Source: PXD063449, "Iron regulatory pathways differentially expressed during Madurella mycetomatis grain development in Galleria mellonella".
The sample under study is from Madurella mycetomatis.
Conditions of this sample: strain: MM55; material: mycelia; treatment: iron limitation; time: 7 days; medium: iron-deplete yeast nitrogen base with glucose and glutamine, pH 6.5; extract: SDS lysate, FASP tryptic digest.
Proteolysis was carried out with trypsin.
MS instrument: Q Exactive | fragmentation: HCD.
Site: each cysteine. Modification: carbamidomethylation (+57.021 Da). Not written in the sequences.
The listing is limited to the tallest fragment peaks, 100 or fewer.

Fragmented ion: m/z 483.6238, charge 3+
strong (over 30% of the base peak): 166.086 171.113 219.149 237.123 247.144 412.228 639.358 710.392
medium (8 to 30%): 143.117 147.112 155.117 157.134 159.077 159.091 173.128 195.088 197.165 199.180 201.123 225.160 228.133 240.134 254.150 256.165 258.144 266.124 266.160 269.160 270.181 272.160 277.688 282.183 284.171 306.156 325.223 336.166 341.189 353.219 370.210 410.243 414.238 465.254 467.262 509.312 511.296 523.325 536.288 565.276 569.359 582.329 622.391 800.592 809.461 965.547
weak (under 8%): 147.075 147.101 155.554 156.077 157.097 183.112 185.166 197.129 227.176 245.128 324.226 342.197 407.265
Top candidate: LGTVLGVVAGAVAGHK (near certain)
Precursor mass error: -1.1 ppm
Explained intensity: 44%
Backbone bonds with an ion: 12 of 15
Protein: Autolysin (MMYC01_205890, A0A175W488)
Position in protein: 103-118
Measured neutral mass: 1447.850 Da
Order not shown by the fragments: L1-G2, V4-L5, G6-V7
Explained peaks:
- 147.112: y1
- 284.171: y2
- 341.189: y3
- 412.228: y4
- 511.296: y5
- 582.329: y6
- 639.358: y7
- 710.392: y8
- 809.461: y9
- 965.547: y11
- 171.113: b2
- 272.160: b3
- 266.160: y2-H2O
- 254.150: b3-H2O
- 353.219: b4-H2O
- 523.325: b6-H2O
- 622.391: b7-H2O
- 143.117: a2
- 228.133: internal-VAG
- 240.134: internal-GTV-H2O
- 256.165: internal-GVV
- 258.144: internal-GTV
- 266.124: internal-AGH
- 270.181: internal-VLG